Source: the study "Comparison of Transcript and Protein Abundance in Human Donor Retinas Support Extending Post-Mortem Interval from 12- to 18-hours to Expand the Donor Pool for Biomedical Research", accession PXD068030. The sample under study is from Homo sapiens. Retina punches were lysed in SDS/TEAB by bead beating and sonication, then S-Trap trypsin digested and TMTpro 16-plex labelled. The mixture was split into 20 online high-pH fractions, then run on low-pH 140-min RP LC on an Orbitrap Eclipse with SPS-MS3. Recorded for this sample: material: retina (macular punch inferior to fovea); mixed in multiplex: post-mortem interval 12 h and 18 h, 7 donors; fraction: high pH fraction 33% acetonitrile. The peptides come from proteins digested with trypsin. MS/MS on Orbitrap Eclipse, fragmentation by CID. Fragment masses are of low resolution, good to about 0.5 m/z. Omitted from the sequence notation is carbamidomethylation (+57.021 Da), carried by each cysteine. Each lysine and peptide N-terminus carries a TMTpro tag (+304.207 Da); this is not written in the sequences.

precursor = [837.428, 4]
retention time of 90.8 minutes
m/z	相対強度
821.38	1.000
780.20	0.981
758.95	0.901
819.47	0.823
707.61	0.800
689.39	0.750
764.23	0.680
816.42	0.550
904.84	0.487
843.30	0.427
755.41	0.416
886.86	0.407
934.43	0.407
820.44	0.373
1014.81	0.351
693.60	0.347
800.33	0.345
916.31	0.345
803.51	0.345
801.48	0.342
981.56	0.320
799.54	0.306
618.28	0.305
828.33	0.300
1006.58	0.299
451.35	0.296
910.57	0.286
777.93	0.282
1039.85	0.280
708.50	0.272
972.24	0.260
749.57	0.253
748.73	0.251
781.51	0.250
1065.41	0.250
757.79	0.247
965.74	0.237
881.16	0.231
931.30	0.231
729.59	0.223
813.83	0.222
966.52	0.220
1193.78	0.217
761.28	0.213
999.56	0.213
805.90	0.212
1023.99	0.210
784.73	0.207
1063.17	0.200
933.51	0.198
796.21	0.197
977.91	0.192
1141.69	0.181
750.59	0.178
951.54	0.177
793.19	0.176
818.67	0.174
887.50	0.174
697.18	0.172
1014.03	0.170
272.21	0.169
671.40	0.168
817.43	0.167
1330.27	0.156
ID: ALTVPELTQQMFDAKNMMAACDPR
P(correct): 0.90
Mods: only the fixed ones; Chemical formula: C131[13C]14H238N34[15N]4O43S4; Monoisotopic mass: 3345.6839 Da; Bonds covered: 9 of 23; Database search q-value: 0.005
Fragment annotation: 272.21 -> y(2)+ | 618.28 -> y(5)+ | 671.40 -> b(4)-H2O+ or y(6)-H2O+ | 689.39 -> y(6)+ | 749.57 -> y(10)++ | 886.86 -> y(20)+++ | 916.31 -> y(13)++ | 951.54 -> y(8)+ | 981.56 -> y(14)++ | 1065.41 -> y(9)+ | 1141.69 -> b(15)++